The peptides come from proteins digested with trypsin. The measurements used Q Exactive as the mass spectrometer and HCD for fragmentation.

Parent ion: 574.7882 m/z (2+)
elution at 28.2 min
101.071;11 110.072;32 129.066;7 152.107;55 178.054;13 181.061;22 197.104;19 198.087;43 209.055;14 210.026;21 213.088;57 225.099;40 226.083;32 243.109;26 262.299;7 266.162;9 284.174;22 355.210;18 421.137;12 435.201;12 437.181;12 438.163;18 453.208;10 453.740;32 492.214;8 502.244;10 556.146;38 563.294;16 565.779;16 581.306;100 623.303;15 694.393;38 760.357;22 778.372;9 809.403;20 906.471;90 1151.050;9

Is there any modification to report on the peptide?
No modifications to list.

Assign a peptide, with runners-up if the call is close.
QNPDLPEAHK (0.99)

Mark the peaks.
581.31 y5 | 906.47 y8 | 213.09 int. PD | 225.10 b2-18 | 694.39 y6 | 453.74 y8^2 | 226.08 b2-17 | 110.07 immonium H | 243.11 b2 | 284.17 y2 | 438.16 b4-17 | 355.21 y3 | 563.29 y5-18 | 565.78 precursor-18^2 | 623.30 int. PDLPEA | 437.18 b4-18 | 435.20 int. PEAH | 101.07 a1 | 502.24 y9-17^2 | 266.16 y2-18

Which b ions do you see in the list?
b2.

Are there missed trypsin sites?
No, none.

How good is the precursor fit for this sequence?
Theoretical m/z = 574.7884, thus error = -0.3 ppm.

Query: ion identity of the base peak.
Identity of m/z 581.306: y5 - the last 5 residues (PEAHK), charge 1+.